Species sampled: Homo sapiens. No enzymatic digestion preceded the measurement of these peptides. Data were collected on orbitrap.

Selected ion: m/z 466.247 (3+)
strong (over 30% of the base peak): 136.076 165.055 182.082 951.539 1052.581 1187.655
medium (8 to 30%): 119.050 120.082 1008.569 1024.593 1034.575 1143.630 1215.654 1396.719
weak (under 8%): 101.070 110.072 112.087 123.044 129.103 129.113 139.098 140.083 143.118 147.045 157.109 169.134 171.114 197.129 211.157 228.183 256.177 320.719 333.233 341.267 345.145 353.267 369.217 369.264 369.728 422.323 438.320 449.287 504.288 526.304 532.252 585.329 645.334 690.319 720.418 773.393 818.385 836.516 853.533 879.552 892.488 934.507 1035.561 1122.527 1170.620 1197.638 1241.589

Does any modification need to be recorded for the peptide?
No, none.

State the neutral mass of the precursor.
The m/z less the proton mass (1.00728), all multiplied by 3, is 1395.719 Da.

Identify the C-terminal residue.
Tyrosine (Y)

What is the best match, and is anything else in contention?
#1 RVLPRDVDTYY [almost certain]

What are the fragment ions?
112.087	R-NH3 immonium
129.113	a1
136.076	Y immonium
182.082	y1
228.183	a2
256.177	b2
341.267	a3
345.145	y2
369.217	b6^2
369.264	b3
449.287	b4-NH3
720.418	b6-NH3
836.516	b7
934.507	b8-NH3
951.539	b8
1024.593	a9
1034.575	b9-H2O
1035.561	b9-NH3
1052.581	b9
1187.655	a10
1197.638	b10-H2O
1215.654	b10
1396.719	prec

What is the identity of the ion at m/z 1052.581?
Ion: b9. m/z: 1052.581. Corresponds to the first 9 residues (RVLPRDVDT), charge 1+.

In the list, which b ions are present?
b2, b3, b6, b7, b8, b9 and b10.

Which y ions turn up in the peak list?
y1 and y2.